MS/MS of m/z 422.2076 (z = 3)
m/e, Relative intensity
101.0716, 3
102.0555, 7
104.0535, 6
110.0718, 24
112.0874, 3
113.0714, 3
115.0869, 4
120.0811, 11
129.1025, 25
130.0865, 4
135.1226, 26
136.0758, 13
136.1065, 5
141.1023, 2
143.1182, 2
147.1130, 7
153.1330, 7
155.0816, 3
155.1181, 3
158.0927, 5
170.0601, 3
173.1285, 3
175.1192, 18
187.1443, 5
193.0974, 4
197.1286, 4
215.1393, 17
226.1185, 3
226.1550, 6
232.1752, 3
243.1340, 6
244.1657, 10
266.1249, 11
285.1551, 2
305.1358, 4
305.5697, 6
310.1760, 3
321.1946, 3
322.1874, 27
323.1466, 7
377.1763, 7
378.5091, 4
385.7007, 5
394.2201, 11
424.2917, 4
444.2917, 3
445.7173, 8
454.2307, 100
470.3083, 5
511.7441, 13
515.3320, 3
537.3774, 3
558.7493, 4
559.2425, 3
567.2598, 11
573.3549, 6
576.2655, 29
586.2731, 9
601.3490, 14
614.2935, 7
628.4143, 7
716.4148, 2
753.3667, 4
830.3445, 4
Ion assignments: y1 at 175.1192, y2 at 322.1874, y3++ at 226.1185, y4 at 614.2935, y5++ at 385.7007, y6++ at 454.2307, y7++ at 511.7441, y8++ at 576.2655, b2 at 243.1340, y1-NH3 at 158.0927, y5-NH3 at 753.3667, y6-NH3++ at 445.7173, y8-H2O++ at 567.2598, a2 at 215.1393, int HRYE at 586.2731, immonium E at 102.0555, immonium H at 110.0718, immonium R-NH3 at 112.0874, immonium F at 120.0811, immonium Y at 136.0758
Best match: LEDHRYEFR 0.99
PTMs: none
Error: +1.1 ppm
Bonds covered: 8 of 8
Protein's organism: Mus musculus
Cleavage: one end was not made by the enzyme
Residues the ladder does not order: none

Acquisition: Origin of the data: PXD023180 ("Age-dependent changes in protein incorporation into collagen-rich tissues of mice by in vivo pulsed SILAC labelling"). Sample source (organism): Mus musculus. Experimental condition: treatment: pulsed SILAC heavy lysine diet. Digestion protease: trypsin. Peptide fragmentation: HCD.